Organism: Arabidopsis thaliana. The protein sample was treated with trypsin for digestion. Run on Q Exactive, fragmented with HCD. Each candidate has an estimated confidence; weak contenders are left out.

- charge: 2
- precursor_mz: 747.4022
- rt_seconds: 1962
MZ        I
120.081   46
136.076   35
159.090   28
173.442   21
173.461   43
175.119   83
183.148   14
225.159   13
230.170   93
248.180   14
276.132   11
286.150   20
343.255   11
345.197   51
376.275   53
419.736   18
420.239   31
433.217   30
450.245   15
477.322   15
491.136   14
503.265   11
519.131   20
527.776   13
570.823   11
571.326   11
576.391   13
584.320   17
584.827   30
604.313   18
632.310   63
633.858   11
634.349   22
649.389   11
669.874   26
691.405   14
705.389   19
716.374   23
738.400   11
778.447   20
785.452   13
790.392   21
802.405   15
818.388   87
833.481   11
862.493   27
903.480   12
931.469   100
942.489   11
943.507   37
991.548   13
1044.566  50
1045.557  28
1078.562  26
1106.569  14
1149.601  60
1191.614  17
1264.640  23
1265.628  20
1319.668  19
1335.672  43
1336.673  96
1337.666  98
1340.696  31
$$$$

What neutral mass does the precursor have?
1492.790 Da, where the mass equals 2 times (m/z − 1.00728).

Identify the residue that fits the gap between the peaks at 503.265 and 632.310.
That is a gap of 129.045, so it matches glutamate (E) (residue mass 129.043).

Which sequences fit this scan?
[TMT6plex]-DASEWLIFQR
How sure: 0.99

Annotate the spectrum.
120.081 imm(F), 159.090 imm(W), 175.119 y1, 230.170 whole tag, 286.150 y2-NH3, 345.197 b1, 433.217 y3-NH3, 450.245 y3, 503.265 b3, 604.313 a4, 632.310 b4, 738.400 p-H2O^2, 790.392 a5, 818.388 b5, 862.493 y6, 903.480 a6, 931.469 b6, 1044.566 b7, 1078.562 y8, 1149.601 y9, 1191.614 b8, 1319.668 b9

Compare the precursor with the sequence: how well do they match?
Since the calculated m/z is 747.4011, the error works out to +1.4 ppm.

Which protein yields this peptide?
3-phosphoinositide-dependent protein kinase 1 (PDPK1, Q9XF67), residues 254 to 263; the same sequence is also encoded elsewhere (other genes: 7).